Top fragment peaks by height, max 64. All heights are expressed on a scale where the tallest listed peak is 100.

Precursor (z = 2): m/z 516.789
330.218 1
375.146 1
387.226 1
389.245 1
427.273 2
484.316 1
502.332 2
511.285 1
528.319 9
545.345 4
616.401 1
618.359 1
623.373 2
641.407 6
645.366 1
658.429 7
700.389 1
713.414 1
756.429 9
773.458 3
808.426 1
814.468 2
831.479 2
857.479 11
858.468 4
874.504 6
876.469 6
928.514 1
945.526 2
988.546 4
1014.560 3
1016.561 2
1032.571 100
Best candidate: SATDITLRR
Assignment confidence: 99%
Alternatives: none
Modifications: none
Matched intensity: 83%
Bond coverage: 6 of 8
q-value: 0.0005
Protein match: F-box/WD repeat-containing protein 11 (FBXW11, Q9UKB1)
Residues whose order the peaks leave open: T6-R8
Ion assignments:
330.218 1 unassigned
375.146 1 b4
387.226 1 y6 2+
389.245 1 unassigned
427.273 2 y3-NH3
484.316 1 ITLR internal
502.332 2 unassigned
511.285 1 unassigned
528.319 9 y4-NH3
545.345 4 y4
616.401 1 unassigned
618.359 1 unassigned
623.373 2 unassigned
641.407 6 y5-NH3
645.366 1 unassigned
658.429 7 y5
700.389 1 unassigned
713.414 1 unassigned
756.429 9 y6-NH3
773.458 3 y6
808.426 1 unassigned
814.468 2 unassigned
831.479 2 unassigned
857.479 11 y7-NH3
858.468 4 b8
874.504 6 y7
876.469 6 unassigned
928.514 1 y8-NH3
945.526 2 y8
988.546 4 unassigned
1014.560 3 unassigned
1016.561 2 unassigned
1032.571 100 precursor

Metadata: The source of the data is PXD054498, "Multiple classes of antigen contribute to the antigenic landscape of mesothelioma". Organism(s): Homo sapiens. Experimental condition: material: pleural effusion cells; clinical group: epithelioid malignant pleural mesothelioma; extract: HLA class I peptides (W6/32 immunoprecipitation). Keep in mind that nobody digested this sample with a protease before measuring it. Instrument: Bruker Daltonics timsTOF series.